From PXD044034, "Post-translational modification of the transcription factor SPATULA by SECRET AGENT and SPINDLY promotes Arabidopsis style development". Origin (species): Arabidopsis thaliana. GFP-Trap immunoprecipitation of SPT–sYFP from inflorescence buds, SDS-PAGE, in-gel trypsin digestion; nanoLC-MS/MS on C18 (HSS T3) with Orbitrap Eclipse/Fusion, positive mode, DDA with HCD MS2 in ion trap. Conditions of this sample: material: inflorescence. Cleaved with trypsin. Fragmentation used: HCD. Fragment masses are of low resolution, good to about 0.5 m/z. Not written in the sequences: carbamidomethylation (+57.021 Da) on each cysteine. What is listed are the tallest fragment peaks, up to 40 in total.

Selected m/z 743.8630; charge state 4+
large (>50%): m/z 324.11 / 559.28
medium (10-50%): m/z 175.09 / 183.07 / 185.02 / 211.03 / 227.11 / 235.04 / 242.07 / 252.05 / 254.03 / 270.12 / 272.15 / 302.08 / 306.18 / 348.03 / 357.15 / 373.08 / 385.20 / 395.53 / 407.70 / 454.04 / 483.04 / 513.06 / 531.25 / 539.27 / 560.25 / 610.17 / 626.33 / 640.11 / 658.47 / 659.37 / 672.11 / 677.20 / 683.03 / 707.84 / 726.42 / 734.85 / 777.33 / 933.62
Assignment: SSPLPSYYSPATTTTTASLIGVHGSGDPHA (very likely, 90%)
Mods: none
Intensity explained: 28%
Bond coverage: 6 of 29
Measured neutral mass: 2971.423 Da
Peaks accounted for: b2 = 175.09, y2 = 227.11, b3-H2O = 254.03, b3 = 272.15, y3-H2O = 306.18, y3 = 324.11, b4 = 385.20, y8 = 777.33